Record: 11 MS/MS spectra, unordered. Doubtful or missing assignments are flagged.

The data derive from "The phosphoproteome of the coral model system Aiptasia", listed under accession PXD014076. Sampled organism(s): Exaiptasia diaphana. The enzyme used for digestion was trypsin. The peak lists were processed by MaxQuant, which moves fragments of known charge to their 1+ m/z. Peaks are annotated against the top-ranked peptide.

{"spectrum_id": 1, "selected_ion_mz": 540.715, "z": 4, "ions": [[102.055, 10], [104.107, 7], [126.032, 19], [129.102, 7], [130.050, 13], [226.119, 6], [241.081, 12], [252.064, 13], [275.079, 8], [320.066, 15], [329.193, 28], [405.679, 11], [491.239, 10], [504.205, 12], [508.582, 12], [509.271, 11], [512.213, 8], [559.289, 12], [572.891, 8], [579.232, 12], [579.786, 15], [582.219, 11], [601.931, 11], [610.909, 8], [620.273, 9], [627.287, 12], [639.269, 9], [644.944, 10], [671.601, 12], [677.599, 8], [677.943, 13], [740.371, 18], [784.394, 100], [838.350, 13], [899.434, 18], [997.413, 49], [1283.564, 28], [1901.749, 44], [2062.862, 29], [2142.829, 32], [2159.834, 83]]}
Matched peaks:
329.193	y3 +PGR
997.413	y8
572.891	y14^3
610.909	y15^3 +N
1901.749	y16 +A
677.599	y17^3 +E
130.050	b1 +[Acetyl]-S
582.219	b10^2
899.434	y8-H3PO4
241.081	b2-H2O
102.055	a1
2159.834	precursor
Rank 1: [Acetyl]-SEANHHNSEDTREDS[Phospho]PGR - 80%; else [Acetyl]-SEANHHNSEDT[Phospho]REDSPGR - 5%
Positional isomers that this scan does not fully resolve.
Protein match: RRM domain-containing protein (A0A913WWF5); Precursor neutral mass: 2158.831 Da

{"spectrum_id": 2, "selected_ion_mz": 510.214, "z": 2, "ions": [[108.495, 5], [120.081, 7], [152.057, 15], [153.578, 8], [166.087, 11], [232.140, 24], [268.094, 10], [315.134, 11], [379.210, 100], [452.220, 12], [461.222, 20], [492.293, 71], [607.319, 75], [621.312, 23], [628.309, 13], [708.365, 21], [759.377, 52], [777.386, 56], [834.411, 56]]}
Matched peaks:
232.140	y2 +GR
379.210	y3 +F
492.293	y4 +I
607.319	y5 +D
708.365	y6 +T
777.386	y7-H3PO4
834.411	y8-H3PO4
461.222	precursor-H3PO4^2
120.081	imm(F)
Rank 1: SGS[Phospho]TDIFGR - 90%; else S[Phospho]GSTDIFGR - 5%
Positional isomers that this scan does not fully resolve.
PTMs: phosphorylation on S3; Chemical formula: C39H63N12O18P; Protein match: Serine/threonine-protein kinase PRP4 homolog (A0A913X7B5); Precursor neutral mass: 1018.413 Da

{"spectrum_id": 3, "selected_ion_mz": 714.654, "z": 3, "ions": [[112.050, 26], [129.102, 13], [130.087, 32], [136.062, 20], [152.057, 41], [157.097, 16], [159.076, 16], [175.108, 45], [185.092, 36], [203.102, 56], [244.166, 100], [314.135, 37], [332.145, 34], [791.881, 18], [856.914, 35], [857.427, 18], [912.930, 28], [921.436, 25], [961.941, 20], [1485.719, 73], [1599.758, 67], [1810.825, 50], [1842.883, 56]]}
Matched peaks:
244.166	y2 +PK
1810.825	y15
203.102	b2 +TT
332.145	b3 +E
129.102	y1-H2O
130.087	y1-NH3
1485.719	y13-H3PO4
1599.758	y14-H3PO4
856.914	y15-H3PO4^2
921.436	y16-H3PO4^2
185.092	b2-H2O
314.135	b3-H2O
175.108	a2
Rank 1: TTELNS[Phospho]QSDEEIDDKIPK - 45%; else TTELNSQS[Phospho]DEEIDDKIPK - 45%
Positional isomers that this scan does not fully resolve.
Protein match: Uncharacterized protein (A0A913X766); Precursor neutral mass: 2140.940 Da

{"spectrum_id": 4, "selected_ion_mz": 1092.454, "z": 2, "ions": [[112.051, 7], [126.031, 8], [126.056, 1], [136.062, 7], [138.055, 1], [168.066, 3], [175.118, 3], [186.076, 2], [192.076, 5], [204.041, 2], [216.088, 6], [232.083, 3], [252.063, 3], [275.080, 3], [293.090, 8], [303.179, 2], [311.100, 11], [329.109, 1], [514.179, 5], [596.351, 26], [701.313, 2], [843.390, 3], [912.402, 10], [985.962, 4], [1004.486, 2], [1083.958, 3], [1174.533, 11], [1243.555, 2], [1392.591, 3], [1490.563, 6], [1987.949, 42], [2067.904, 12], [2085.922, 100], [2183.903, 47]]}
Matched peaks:
175.118	y1 +R
303.179	y2 +Q
596.351	y5 +PPV
1174.533	y10
701.313	b7
843.390	b9 +AA
1243.555	y11-H3PO4
912.402	b10-H3PO4
1083.958	precursor-NH3^2
2183.903	precursor
Rank 1: KEGEGAEAAS[Phospho]PGEQS[Phospho]PPVQR - 90%
PTMs: phosphorylation on S10 and phosphorylation on S15; Chemical formula: C83H136N26O39P2; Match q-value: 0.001; Precursor neutral mass: 2182.893 Da

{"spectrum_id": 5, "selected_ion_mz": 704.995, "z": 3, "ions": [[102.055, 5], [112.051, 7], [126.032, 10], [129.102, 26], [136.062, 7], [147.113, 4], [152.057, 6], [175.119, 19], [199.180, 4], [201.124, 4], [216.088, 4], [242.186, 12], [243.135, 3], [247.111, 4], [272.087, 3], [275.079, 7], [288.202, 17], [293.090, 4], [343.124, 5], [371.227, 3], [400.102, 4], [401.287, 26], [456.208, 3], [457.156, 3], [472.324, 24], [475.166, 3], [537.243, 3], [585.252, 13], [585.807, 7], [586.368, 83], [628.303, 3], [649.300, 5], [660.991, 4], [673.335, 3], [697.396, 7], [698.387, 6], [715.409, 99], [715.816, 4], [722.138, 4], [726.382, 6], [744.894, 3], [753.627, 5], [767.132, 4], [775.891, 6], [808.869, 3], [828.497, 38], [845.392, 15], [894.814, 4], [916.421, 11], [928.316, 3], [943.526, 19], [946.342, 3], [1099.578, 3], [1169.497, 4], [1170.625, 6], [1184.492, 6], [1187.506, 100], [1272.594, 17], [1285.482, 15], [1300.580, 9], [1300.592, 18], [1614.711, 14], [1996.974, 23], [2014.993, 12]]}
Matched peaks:
175.119	y1 +R
288.202	y2 +I
401.287	y3 +L
472.324	y4 +A
586.368	y5 +N
715.409	y6 +E
828.497	y7 +L
943.526	y8 +D
242.186	b2 +LK
371.227	b3 +E
845.392	b7
916.421	b8 +A
1285.482	b11 +S[Phospho]SD
697.396	y6-H2O
698.387	y6-NH3
1099.578	y10-H3PO4
585.807	y11-H3PO4^2
1187.506	b11-H3PO4
1300.592	b12-H3PO4
1614.711	b15-H3PO4
243.135	internal-LE
475.166	internal-ESEE
102.055	imm(E)
Rank 1: LKESEEEAS[Phospho]SDLENALIR - 85%; else LKESEEEASS[Phospho]DLENALIR - 15%
Positional isomers that this scan does not fully resolve.
PTMs: phosphorylation on S9; Chemical formula: C84H142N23O38P; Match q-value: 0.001; Protein match: Rootletin-like coiled-coil domain-containing protein (A0A913X998); Precursor neutral mass: 2111.963 Da

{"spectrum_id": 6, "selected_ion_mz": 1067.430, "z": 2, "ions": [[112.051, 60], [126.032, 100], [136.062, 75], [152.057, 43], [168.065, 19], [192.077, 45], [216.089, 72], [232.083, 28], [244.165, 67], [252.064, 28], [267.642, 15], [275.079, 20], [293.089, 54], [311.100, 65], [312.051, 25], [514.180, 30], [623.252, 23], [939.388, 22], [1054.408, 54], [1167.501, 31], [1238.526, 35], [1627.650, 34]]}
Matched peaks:
244.165	y2 +PK
623.252	y5 +S[Phospho]PD
939.388	y8 +STQ
1054.408	y9 +D
1167.501	y10 +I
1238.526	y11 +A
Rank 1: ATTSM[Oxidation]SDDAAIDSTQS[Phospho]PDPK - 90%
PTMs: oxidation on M5 and phosphorylation on S16; Chemical formula: C81H133N22O41PS; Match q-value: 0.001; Precursor neutral mass: 2132.845 Da

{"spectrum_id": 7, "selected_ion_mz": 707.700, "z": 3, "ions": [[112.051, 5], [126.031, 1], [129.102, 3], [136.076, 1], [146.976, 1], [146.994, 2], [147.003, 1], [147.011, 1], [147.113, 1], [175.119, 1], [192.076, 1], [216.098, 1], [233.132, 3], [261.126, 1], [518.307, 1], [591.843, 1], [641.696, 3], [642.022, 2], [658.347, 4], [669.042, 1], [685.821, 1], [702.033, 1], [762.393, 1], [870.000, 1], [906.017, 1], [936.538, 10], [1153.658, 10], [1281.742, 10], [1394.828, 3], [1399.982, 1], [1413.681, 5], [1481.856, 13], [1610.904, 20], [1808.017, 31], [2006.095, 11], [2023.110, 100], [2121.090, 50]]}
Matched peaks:
175.119	y1 +R
936.538	y8
518.307	y9^2 +V
591.843	y10^2 +F
1281.742	y11 +V
1394.828	y12 +I
1481.856	y13 +S
1610.904	y14 +E
870.000	y15^2 +K
216.098	b2 +TN
1808.017	y16-H3PO4
2121.090	precursor
Rank 1: TNS[Phospho]KESIVFVPSPLPNRR - 95%
PTMs: phosphorylation on S3; Chemical formula: C90H150N27O30P; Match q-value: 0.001; Protein match: Uncharacterized protein (A0A913YDN1); Precursor neutral mass: 2120.078 Da

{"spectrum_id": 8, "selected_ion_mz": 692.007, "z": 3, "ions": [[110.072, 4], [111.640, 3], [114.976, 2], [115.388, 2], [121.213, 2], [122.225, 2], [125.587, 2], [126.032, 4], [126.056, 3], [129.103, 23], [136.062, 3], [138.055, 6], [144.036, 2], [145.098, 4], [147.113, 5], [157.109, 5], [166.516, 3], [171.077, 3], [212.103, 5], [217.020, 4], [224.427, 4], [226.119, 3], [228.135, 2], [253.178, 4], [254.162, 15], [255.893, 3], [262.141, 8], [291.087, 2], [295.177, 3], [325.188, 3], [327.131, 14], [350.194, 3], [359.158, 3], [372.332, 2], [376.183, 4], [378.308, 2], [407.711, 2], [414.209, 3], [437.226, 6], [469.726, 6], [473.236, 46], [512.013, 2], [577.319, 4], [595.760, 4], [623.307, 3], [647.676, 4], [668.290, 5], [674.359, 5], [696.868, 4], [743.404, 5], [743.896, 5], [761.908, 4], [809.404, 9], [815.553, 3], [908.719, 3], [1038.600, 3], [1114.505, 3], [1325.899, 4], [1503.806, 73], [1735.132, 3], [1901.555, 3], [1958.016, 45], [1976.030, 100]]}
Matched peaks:
147.113	y1 +K
262.141	y2 +D
376.183	y3 +N
473.236	y4 +P
1038.600	y9
254.162	b2 +RP
129.103	y1-H2O
359.158	y3-NH3
350.194	b3-H2O
437.226	b4-H3PO4
809.404	b7-H3PO4
469.726	b8-H3PO4^2
1503.806	b13-H3PO4
325.188	internal-PLN
327.131	internal-PND
Rank 1: RPNS[Phospho]TRDEPLNLKPNDK - 90%; else RPNST[Phospho]RDEPLNLKPNDK - 10%
Positional isomers that this scan does not fully resolve.
PTMs: phosphorylation on S4; Chemical formula: C83H141N28O32P; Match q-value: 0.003; Protein match: Calponin-homology (CH) domain-containing protein (A0A913WYH0); Precursor neutral mass: 2072.999 Da

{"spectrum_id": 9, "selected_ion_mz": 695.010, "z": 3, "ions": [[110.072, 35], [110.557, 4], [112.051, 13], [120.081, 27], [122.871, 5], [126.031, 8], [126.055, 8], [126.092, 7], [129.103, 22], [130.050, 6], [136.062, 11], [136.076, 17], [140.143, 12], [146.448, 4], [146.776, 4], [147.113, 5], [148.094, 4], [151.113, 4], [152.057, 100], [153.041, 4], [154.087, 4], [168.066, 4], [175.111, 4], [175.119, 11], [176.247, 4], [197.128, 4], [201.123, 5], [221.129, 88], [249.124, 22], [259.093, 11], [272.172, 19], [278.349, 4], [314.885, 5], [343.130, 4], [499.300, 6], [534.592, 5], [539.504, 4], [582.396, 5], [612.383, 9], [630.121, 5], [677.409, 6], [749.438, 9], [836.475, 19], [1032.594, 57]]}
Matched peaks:
175.119	y1 +R
272.172	y2 +P
499.300	y4 +LN
612.383	y5 +L
749.438	y6 +H
836.475	y7 +S
1032.594	y9 +PV
249.124	b2 +TF
221.129	a2
197.128	internal-PV
110.072	imm(H)
120.081	imm(F)
Rank 1: TFMGNNNGNTPVSHLLNPR - 90%
PTMs: none; Chemical formula: C88H139N29O28S; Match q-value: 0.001; Protein match: F5/8 type C domain-containing protein (A0A913YAD9); Precursor neutral mass: 2082.008 Da

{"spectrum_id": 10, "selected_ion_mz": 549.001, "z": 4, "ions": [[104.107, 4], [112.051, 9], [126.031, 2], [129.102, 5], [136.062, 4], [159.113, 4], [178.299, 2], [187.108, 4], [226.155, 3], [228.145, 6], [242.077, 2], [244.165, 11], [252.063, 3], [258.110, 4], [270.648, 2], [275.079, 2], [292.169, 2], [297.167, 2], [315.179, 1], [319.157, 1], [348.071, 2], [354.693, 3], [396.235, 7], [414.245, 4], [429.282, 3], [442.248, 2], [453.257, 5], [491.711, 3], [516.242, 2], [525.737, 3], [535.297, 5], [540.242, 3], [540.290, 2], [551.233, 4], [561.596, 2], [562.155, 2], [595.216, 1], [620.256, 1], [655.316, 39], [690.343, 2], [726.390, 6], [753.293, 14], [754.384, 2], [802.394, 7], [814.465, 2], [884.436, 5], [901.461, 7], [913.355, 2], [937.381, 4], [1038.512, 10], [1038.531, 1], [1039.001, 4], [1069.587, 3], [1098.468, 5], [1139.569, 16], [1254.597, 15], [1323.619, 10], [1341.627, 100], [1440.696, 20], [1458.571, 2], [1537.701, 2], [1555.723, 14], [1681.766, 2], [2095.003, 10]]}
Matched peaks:
244.165	y2 +PK
429.282	y4 +GK
802.394	y7 +DEE
901.461	y8 +V
1038.512	y9 +H
1139.569	y10 +T
1254.597	y11 +D
1341.627	y12 +S
1440.696	y13 +V
1555.723	y14 +D
228.145	b2 +RA
551.233	b5 +S[Phospho]VG
753.293	b7 +SD
129.102	y1-H2O
226.155	y2-H2O
884.436	y8-NH3
1323.619	y12-H2O
1681.766	y16-H2O
297.167	b3-H3PO4
396.235	b4-H3PO4
453.257	b5-H3PO4
540.290	b6-H3PO4
620.256	b6-H2O
270.648	b6-H3PO4^2
655.316	b7-H3PO4
754.384	b8-H3PO4
159.113	internal-VS-CO
187.108	internal-VS
Rank 1: RAS[Phospho]VGSDVSDTHVDEEGKPK - 95%; else RASVGS[Phospho]DVSDTHVDEEGKPK - 5%
Positional isomers that this scan does not fully resolve.
PTMs: phosphorylation on S3; Chemical formula: C86H142N27O38P; Protein match: Uncharacterized protein (A0A913XAP5); Precursor neutral mass: 2191.975 Da

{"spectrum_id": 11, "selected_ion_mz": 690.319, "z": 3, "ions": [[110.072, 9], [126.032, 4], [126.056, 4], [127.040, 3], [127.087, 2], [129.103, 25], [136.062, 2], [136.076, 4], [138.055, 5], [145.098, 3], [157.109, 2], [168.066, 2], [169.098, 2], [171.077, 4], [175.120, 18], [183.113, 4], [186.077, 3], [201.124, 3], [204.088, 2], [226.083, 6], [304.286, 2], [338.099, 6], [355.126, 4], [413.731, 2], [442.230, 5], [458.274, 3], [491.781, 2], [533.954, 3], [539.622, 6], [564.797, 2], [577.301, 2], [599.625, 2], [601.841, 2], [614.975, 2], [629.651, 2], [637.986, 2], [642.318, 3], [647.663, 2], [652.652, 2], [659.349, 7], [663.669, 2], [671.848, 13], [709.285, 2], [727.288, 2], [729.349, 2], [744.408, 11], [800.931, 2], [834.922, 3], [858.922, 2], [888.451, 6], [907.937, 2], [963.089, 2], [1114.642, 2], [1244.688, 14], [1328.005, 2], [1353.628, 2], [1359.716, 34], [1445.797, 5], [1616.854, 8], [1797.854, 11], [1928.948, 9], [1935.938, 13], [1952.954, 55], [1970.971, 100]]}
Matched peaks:
175.120	y1 +R
729.349	y11^2
226.083	b2 +[Gln->pyro-Glu]-QN
355.126	b3 +E
727.288	b6 +EKD
157.109	y1-H2O
413.731	y7-H3PO4^2
491.781	y8-H3PO4^2
1244.688	y10-H3PO4
1359.716	y11-H3PO4
744.408	y12-H3PO4^2
1616.854	y13-H3PO4
338.099	b3-NH3
709.285	b6-H2O
136.076	imm(Y)
Rank 1: [Gln->pyro-Glu]-QNEEKDVYRPSS[Phospho]LRER - 50%; else [Gln->pyro-Glu]-QNEEKDVYRPS[Phospho]SLRER - 50%
Positional isomers that this scan does not fully resolve.
Precursor neutral mass: 2067.935 Da